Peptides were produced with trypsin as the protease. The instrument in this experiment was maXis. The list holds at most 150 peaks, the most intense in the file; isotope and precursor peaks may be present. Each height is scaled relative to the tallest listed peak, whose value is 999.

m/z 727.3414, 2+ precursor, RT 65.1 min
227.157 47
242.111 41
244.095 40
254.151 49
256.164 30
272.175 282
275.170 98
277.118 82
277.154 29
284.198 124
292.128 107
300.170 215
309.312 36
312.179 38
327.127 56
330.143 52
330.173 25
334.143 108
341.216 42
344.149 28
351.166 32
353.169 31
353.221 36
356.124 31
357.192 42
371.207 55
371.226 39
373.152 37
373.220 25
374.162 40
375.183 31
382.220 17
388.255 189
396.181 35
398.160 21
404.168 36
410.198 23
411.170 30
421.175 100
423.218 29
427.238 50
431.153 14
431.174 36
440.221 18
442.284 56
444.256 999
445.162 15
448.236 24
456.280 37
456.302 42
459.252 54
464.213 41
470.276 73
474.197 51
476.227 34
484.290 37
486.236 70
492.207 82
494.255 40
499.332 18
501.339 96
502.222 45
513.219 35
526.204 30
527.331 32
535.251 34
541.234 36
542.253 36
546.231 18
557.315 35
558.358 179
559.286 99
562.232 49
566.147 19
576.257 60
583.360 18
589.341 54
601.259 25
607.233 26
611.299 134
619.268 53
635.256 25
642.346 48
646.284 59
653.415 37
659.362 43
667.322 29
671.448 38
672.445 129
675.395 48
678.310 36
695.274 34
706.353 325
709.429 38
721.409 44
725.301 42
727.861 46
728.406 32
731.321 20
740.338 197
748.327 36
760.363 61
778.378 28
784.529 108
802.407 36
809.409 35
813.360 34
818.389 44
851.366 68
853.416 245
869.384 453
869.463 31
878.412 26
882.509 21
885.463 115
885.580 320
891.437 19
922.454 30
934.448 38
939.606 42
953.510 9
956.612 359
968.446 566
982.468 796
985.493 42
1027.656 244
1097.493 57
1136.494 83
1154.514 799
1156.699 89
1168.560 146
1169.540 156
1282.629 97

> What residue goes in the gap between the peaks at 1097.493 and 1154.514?
Peak-to-peak difference 57.021; matches glycine (G), residue mass 57.021.

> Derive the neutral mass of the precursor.
1452.668 Da = 2 × (m/z − 1.00728).

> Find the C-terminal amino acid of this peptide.
Arginine (R)

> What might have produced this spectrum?
  LWGEN[Deamidated]FFDPATR (confidence 99%)

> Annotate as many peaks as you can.
y4 444.256 | y5 559.286 | y6 706.353 | y7 853.416 | y8 968.446 | y9 1097.493 | y10 1154.514 | b2 300.170 | b3 357.192 | b4 486.236 | b5 601.259 | b6 748.327 | y3-NH3 330.173 | y4-NH3 427.238 | y5-NH3 542.253 | y10-H2O 1136.494 | a2 272.175 | internal WGE 373.152

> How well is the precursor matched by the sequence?
Calculated m/z: 727.3410; error: +0.6 ppm.

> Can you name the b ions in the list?
b2, b3, b4, b5 and b6.

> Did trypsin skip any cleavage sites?
Count: 0.

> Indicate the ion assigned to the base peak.
m/z 444.256 represents y4, namely the last 4 residues (PATR), charge 1+.